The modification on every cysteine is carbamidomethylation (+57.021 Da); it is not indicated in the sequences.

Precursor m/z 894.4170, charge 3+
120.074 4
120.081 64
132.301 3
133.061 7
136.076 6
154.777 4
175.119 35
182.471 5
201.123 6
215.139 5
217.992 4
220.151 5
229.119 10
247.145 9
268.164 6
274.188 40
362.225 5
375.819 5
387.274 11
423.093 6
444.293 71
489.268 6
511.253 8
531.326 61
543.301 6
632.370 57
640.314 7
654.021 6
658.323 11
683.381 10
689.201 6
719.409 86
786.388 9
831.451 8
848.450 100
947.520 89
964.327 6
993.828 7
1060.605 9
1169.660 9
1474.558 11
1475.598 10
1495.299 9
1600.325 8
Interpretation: VFYTFQGGDDGDGDFIVESTSGIVR
Confidence: 0.99
Modifications: none; Formula: C119H173N29O42; Calculated monoisotopic mass: 2680.2293 Da; Mass error: -0.0 ppm; Source protein: Cadherin EGF LAG seven-pass G-type receptor 2 (CELSR2, Q9HCU4); Residues: 850-874; Precursor neutral mass: 2680.229 Da; Order not fixed by the main ion series: V1-F2, Y3-T4, G7-D14
Peak identities: 120.081 (immonium F), 136.076 (immonium Y), 175.119 (y1), 201.123 (internal VE-CO), 229.119 (internal VE), 247.145 (b2), 274.188 (y2), 387.274 (y3), 444.293 (y4), 489.268 (internal FIVE), 511.253 (b4), 531.326 (y5), 632.370 (y6), 640.314 (b5-H2O), 658.323 (b5), 719.409 (y7), 786.388 (b6), 848.450 (y8), 947.520 (y9), 1060.605 (y10), 1474.558 (b14)

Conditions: The material is from Homo sapiens. The protease here was trypsin. Fragmentation mode: HCD.